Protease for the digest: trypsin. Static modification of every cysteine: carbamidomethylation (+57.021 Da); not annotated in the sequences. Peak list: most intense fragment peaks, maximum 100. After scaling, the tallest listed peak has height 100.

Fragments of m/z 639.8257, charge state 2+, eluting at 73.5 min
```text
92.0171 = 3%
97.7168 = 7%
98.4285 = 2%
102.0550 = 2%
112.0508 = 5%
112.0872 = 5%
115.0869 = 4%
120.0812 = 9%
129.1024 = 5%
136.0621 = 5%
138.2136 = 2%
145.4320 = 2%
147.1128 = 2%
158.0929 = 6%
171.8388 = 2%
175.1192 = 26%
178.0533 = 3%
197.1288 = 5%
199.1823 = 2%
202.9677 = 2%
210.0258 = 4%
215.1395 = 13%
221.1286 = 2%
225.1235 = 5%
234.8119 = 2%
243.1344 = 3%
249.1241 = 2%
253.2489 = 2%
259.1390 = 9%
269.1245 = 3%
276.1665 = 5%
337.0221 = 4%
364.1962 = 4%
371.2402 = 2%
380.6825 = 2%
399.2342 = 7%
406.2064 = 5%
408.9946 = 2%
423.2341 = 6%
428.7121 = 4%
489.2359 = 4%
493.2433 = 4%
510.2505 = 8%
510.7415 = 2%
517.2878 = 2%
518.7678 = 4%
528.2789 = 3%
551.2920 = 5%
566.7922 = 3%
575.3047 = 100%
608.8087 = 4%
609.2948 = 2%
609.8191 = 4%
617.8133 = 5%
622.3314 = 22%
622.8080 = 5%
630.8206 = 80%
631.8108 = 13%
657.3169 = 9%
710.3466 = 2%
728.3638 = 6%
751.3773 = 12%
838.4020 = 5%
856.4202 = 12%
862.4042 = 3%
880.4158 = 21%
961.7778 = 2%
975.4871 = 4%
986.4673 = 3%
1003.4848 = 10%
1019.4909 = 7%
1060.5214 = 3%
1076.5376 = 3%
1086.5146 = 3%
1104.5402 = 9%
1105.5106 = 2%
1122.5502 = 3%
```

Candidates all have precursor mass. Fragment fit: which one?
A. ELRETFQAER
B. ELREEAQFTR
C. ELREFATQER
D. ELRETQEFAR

Candidate B: ELREEAQFTR. Matched b and y ions: 10 for A, 18 for B, 10 for C and 9 for D.

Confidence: firm
Interpreted peaks: a1 (102.0550) | imm R-NH3 (112.0872) | imm F (120.0812) | y1-NH3 (158.0929) | y1 (175.1192) | a2 (215.1395) | internal FT-CO (221.1286) | b2-H2O (225.1235) | b2 (243.1344) | internal FT (249.1241) | y2-NH3 (259.1390) | y2 (276.1665) | a3 (371.2402) | b3 (399.2342) | y3-NH3 (406.2064) | y3 (423.2341) | b7²⁺ (428.7121) | b8-H2O²⁺ (493.2433) | y8-NH3²⁺ (510.2505) | y8²⁺ (518.7678) | b4 (528.2789) | y4 (551.2920) | y9-NH3²⁺ (566.7922) | y9²⁺ (575.3047) | y5 (622.3314) | precursor-H2O²⁺ (630.8206) | b5 (657.3169) | b6-H2O (710.3466) | b6 (728.3638) | y6 (751.3773) | b7-H2O (838.4020) | b7 (856.4202) | y7-H2O (862.4042) | y7 (880.4158) | a8 (975.4871) | b8-NH3 (986.4673) | b8 (1003.4848) | y8-NH3 (1019.4909) | a9 (1076.5376) | b9-H2O (1086.5146) | b9 (1104.5402)